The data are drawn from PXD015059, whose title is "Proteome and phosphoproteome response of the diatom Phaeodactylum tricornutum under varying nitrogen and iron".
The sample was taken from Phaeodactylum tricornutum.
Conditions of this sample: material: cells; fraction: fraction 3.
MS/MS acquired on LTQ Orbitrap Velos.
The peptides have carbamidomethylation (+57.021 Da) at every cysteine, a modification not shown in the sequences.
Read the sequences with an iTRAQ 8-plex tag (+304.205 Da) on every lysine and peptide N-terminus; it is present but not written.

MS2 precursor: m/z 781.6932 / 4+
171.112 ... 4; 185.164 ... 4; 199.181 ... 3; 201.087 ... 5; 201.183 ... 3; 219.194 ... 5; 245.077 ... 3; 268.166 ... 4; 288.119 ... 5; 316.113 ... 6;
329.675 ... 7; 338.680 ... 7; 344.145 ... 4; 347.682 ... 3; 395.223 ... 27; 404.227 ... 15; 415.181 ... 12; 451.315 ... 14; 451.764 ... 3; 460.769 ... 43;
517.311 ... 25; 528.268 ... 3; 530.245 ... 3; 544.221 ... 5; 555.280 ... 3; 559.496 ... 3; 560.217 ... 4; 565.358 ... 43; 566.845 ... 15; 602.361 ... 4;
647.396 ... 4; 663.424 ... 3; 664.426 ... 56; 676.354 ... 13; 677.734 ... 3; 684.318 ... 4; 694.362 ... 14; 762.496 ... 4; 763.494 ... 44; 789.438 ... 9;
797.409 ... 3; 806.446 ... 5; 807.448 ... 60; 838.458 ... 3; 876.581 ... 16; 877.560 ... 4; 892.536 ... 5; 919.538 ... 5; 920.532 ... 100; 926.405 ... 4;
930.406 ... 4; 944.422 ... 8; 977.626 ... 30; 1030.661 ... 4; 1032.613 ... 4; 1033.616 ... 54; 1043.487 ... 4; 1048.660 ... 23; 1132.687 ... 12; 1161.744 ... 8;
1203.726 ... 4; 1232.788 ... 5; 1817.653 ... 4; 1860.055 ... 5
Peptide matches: {"SQSSLLIVAEDVESEALATLVVNK": 0.99}
Mods: only the fixed ones
Share of listed intensity explained: 67%
Bond coverage: 15 of 23
Observed mass: 3122.744 Da
Explained peaks:
171.11  internal VA
201.09  internal AE
245.08  internal ED
288.12  internal SEA
316.11  internal AED
344.15  internal EDV
415.18  internal VAED
451.32  y(1)
565.36  y(2)
647.40  y(3)-NH3
664.43  y(3)
676.35  b(4)-H2O
694.36  b(4)
763.49  y(4)
807.45  b(5)
876.58  y(5)
892.54  a(6)
920.53  b(6)
977.63  y(6)
1030.66  y(7)-H2O
1033.62  b(7)
1048.66  y(7)
1132.69  b(8)
1161.74  y(8)
1203.73  b(9)
1232.79  y(9)